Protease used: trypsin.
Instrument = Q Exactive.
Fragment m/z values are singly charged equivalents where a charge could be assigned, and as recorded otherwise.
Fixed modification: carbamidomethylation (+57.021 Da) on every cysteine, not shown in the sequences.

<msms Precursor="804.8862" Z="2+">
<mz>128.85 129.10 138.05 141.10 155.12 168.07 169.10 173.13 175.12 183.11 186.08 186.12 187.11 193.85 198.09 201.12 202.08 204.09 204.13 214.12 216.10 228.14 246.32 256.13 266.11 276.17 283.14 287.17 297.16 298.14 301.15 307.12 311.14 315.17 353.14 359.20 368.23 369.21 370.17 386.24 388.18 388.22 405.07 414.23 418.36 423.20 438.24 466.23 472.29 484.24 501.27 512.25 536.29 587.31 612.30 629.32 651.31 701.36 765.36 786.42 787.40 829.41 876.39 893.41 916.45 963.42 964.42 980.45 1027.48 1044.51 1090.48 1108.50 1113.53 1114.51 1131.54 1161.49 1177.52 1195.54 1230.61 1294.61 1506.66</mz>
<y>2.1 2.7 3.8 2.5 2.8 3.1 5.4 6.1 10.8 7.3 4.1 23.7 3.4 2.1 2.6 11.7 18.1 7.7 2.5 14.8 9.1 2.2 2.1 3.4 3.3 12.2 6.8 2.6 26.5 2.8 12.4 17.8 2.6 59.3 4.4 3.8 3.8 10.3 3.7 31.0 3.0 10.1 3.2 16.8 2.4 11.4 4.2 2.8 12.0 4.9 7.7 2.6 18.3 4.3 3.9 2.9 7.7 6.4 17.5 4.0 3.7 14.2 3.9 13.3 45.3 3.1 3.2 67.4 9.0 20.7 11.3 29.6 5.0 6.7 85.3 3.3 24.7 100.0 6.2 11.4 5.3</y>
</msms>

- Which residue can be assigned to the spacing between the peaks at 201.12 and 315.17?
  The gap equals 114.05 and corresponds to asparagine (N), which has a residue mass of 114.04.

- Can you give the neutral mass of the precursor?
  A neutral mass of 1607.758 Da follows from (m/z − 1.00728) × 2.

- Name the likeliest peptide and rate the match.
  LSNVSQSQNDLM(+15.99)TR [almost certain]

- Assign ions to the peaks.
  169.10 internal VS-18, 173.13 a2, 175.12 y1, 183.11 b2-18, 186.12 internal NV-28, 187.11 internal VS, 198.09 internal SQ-18, 201.12 b2, 202.08 internal SN, 214.12 internal NV, 216.10 internal SQ, 276.17 y2, 283.14 internal SNV-18, 287.17 a3, 297.16 b3-18, 298.14 b3-17, 301.15 internal SNV, 315.17 b3, 359.20 y3-64, 386.24 a4, 388.18 internal SNVS, 414.23 b4, 423.20 y3, 472.29 y4-64, 484.24 b5-17, 501.27 b5, 536.29 y4, 587.31 y5-64, 612.30 b6-17, 629.32 b6, 651.31 y5, 701.36 y6-64, 765.36 y6, 829.41 y7-64, 876.39 y7-17, 893.41 y7, 916.45 y8-64, 963.42 y8-17, 964.42 y8-17 isotope, 980.45 y8, 1044.51 y9-64, 1090.48 y9-18, 1108.50 y9, 1131.54 y10-64, 1177.52 y10-18, 1195.54 y10, 1230.61 y11-64, 1294.61 y11

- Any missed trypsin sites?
  None were missed.

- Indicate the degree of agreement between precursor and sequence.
  The computed m/z is 804.8859; the error is therefore +0.3 ppm.